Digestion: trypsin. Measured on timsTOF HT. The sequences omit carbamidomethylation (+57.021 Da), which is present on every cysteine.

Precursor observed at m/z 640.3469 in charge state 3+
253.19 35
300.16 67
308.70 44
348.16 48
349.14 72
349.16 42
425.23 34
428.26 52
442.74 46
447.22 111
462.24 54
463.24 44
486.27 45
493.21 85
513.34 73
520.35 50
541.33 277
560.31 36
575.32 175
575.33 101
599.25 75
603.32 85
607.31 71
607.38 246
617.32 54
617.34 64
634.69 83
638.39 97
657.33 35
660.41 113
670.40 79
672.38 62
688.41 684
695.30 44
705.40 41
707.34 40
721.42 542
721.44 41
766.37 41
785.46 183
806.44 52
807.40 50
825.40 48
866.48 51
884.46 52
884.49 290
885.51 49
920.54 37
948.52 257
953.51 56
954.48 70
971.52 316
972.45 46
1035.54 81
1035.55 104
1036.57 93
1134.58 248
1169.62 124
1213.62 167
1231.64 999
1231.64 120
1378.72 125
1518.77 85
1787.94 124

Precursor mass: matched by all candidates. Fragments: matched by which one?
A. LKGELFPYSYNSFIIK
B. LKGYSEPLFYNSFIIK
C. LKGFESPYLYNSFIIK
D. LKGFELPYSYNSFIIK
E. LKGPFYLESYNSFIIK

It is A, LKGELFPYSYNSFIIK.

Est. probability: 0.99
Fragment annotation:
  520.35 y4
  607.38 y5
  721.42 y6
  884.49 y7
  442.74 y7(2+)
  971.52 y8
  486.27 y8(2+)
  1134.58 y9
  1231.64 y10
  1378.72 y11
  428.26 b4
  541.33 b5
  688.41 b6
  785.46 b7
  948.52 b8
  1035.55 b9
  866.48 y7-18
  953.51 y8-18
  954.48 y8-17
  1213.62 y10-18
  607.31 y10-18(2+)
  1787.94 y15-18
  670.40 b6-18
  513.34 a5
  660.41 a6
  300.16 internal-GEL
  447.22 internal-GELF